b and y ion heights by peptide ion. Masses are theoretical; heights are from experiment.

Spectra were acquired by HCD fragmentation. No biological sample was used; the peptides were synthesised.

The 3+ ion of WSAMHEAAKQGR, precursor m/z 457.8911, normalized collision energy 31
175.119 | 9 <y1>
180.603 | 1 <y3²⁺>
232.140 | 13 <y2>
244.651 | 6 <y4²⁺>
274.119 | 5 <b2>
280.169 | 3 <y5²⁺>
315.688 | 7 <y6²⁺>
360.199 | 45 <y3>
380.209 | 4 <y7²⁺>
448.738 | 66 <y8²⁺>
488.294 | 21 <y4>
514.259 | 23 <y9²⁺>
549.777 | 41 <y10²⁺>
559.331 | 20 <y5>
593.293 | 100 <y11²⁺>
630.368 | 33 <y6>
759.411 | 32 <y7>
896.470 | 11 <y8>

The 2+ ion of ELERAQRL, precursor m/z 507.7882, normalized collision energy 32
132.102 | 4 <y1>
243.134 | 13 <b2>
322.204 | 2 <y5²⁺>
386.725 | 25 <y6²⁺>
416.262 | 5 <y3>
442.241 | 26 <b7²⁺>
443.267 | 100 <y7²⁺>
487.299 | 20 <y4>
528.278 | 10 <b4>
599.315 | 9 <b5>

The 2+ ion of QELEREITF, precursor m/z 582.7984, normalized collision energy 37
166.086 | 89 <y1>
258.108 | 13 <b2>
267.134 | 57 <y2>
371.193 | 4 <b3>
393.193 | 3 <b6²⁺>
500.259 | 30 <b8²⁺>
656.336 | 8 <b5>
665.362 | 24 <y5>
785.379 | 33 <b6>
794.404 | 35 <y6>
898.463 | 11 <b7>
907.488 | 100 <y7>
999.511 | 5 <b8>
1036.531 | 23 <y8>

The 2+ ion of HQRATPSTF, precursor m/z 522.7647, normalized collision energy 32
166.086 | 71 <y1>
267.134 | 75 <y2>
297.659 | 25 <b5²⁺>
346.185 | 22 <b6²⁺>
389.701 | 85 <b7²⁺>
390.206 | 25 <y7²⁺>
422.226 | 51 <b3>
440.225 | 100 <b8²⁺>
451.219 | 33 <y4>
594.311 | 89 <b5>
778.395 | 53 <b7>
779.405 | 49 <y7>
879.443 | 35 <b8>
907.463 | 100 <y8>

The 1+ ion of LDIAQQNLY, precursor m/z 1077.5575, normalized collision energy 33
182.081 | 6 <y1>
229.118 | 51 <b2>
295.165 | 12 <y2>
342.202 | 100 <b3>
409.208 | 3 <y3>
413.239 | 58 <b4>
541.298 | 41 <b5>
669.357 | 25 <b6>
783.400 | 23 <b7>
896.484 | 13 <b8>

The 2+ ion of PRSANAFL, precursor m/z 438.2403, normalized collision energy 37
132.102 | 38 <y1>
206.619 | 2 <b4²⁺>
254.161 | 12 <b2>
263.640 | 14 <b5²⁺>
279.170 | 13 <y2>
299.159 | 2 <b6²⁺>
341.193 | 3 <b3>
412.230 | 11 <b4>
526.273 | 97 <b5>
597.310 | 100 <b6>
744.379 | 11 <b7>

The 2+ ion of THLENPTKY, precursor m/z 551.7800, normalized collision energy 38
182.081 | 6 <y1>
239.114 | 100 <b2>
310.176 | 30 <y2>
352.198 | 37 <b3>
411.224 | 4 <y3>
481.241 | 22 <b4>
501.256 | 4 <y8²⁺>
508.277 | 18 <y4>
595.283 | 56 <b5>
622.320 | 6 <y5>
692.336 | 6 <b6>
751.362 | 5 <y6>
793.384 | 5 <b7>
864.446 | 12 <y7>

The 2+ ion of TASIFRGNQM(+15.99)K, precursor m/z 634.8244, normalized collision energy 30
147.113 | 37 <y1>
173.092 | 100 <b2>
260.124 | 60 <b3>
294.148 | 44 <y2>
373.208 | 4 <b4>
422.207 | 3 <y3>
424.225 | 3 <b8²⁺>
448.724 | 4 <y7²⁺>
488.254 | 24 <b9²⁺>
505.266 | 18 <y8²⁺>
520.277 | 3 <b5>
548.782 | 99 <y9²⁺>
561.772 | 11 <b10²⁺>
584.301 | 45 <y10²⁺>
593.271 | 20 <y5>
676.378 | 28 <b6>
749.372 | 17 <y6>
847.442 | 39 <b8>
896.441 | 61 <y7>
975.501 | 87 <b9>
1009.525 | 22 <y8>
1096.557 | 65 <y9>
1122.536 | 33 <b10>

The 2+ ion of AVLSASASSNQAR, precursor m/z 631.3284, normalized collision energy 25
171.113 | 32 <b2>
175.119 | 4 <y1>
246.156 | 5 <y2>
284.197 | 26 <b3>
371.229 | 17 <b4>
374.215 | 4 <y3>
410.699 | 3 <y8²⁺>
442.266 | 10 <b5>
446.218 | 4 <y9²⁺>
488.258 | 9 <y4>
489.734 | 7 <y10²⁺>
529.298 | 7 <b6>
546.276 | 45 <y11²⁺>
575.290 | 23 <y5>
595.810 | 1 <y12²⁺>
600.335 | 5 <b7>
662.322 | 62 <y6>
687.367 | 3 <b8>
733.359 | 44 <y7>
820.391 | 100 <y8>
891.428 | 46 <y9>
978.460 | 74 <y10>
1016.501 | 2 <b11>
1091.544 | 22 <y11>

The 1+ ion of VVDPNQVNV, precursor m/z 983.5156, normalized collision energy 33
199.144 | 6 <b2>
232.129 | 9 <y2>
314.171 | 30 <b3>
331.198 | 5 <y3>
525.267 | 21 <b5>
653.325 | 100 <b6>
670.352 | 32 <y6>
752.394 | 26 <b7>
866.437 | 5 <b8>